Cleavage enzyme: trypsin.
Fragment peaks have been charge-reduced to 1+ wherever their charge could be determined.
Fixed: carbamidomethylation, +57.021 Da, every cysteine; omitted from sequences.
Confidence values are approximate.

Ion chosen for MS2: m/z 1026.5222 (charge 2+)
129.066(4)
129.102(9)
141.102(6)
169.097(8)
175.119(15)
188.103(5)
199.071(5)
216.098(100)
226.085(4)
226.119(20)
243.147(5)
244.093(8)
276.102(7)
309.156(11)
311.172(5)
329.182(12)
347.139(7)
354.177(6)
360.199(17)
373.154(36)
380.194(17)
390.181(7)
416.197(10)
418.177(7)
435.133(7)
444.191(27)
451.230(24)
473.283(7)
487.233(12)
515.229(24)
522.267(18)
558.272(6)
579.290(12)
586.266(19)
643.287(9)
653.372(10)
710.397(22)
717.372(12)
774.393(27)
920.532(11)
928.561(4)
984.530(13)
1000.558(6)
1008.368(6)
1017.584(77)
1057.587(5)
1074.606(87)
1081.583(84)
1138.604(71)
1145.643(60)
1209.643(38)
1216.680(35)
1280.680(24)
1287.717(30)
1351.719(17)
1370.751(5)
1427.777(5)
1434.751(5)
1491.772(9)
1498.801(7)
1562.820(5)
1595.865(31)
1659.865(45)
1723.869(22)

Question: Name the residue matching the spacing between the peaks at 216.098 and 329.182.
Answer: Between the peaks lies a gap of 113.084, matching leucine or isoleucine (L/I), for which the residue mass is 113.084.

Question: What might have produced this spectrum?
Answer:
* TNIPAGM[Oxidation]AAAGPPLGPM[Oxidation]LGQR [99%]

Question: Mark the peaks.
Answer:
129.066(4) n/a
129.102(9) n/a
141.102(6) n/a
169.097(8) n/a
175.119(15) y1
188.103(5) a2
199.071(5) b2-NH3
216.098(100) b2
226.085(4) n/a
226.119(20) int. PAG
243.147(5) n/a
244.093(8) n/a
276.102(7) int. AGM[Oxidation]
309.156(11) n/a
311.172(5) b3-H2O
329.182(12) b3
347.139(7) int. AGM[Oxidation]A
354.177(6) n/a
360.199(17) y3
373.154(36) int. PAGM[Oxidation]
380.194(17) n/a
390.181(7) n/a
416.197(10) n/a
418.177(7) n/a
435.133(7) n/a
444.191(27) int. PAGM[Oxidation]A
451.230(24) n/a
473.283(7) y4
487.233(12) n/a
515.229(24) int. PAGM[Oxidation]AA
522.267(18) n/a
558.272(6) n/a
579.290(12) n/a
586.266(19) n/a
643.287(9) n/a
653.372(10) y6-CH4SO
710.397(22) y7-CH4SO
717.372(12) y6
774.393(27) y7
920.532(11) y9-CH4SO
928.561(4) n/a
984.530(13) y9
1000.558(6) n/a
1008.368(6) n/a
1017.584(77) y10-CH4SO
1057.587(5) n/a
1074.606(87) y11-CH4SO
1081.583(84) y10
1138.604(71) y11
1145.643(60) y12-CH4SO
1209.643(38) y12
1216.680(35) y13-CH4SO
1280.680(24) y13
1287.717(30) y14-CH4SO
1351.719(17) y14
1370.751(5) n/a
1427.777(5) n/a
1434.751(5) y15-CH4SO
1491.772(9) y16-CH4SO
1498.801(7) n/a
1562.820(5) y17-CH4SO
1595.865(31) n/a
1659.865(45) y18-CH4SO
1723.869(22) y18

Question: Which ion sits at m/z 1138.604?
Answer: At m/z 1138.604 the ion is y11, which denotes the last 11 residues (GPPLGPMLGQR), charge 1+.

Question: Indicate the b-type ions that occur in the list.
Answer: b2 and b3.

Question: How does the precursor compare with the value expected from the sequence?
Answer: Calculated m/z 1026.5219 implies an error of +0.3 ppm.

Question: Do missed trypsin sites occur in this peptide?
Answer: None were missed.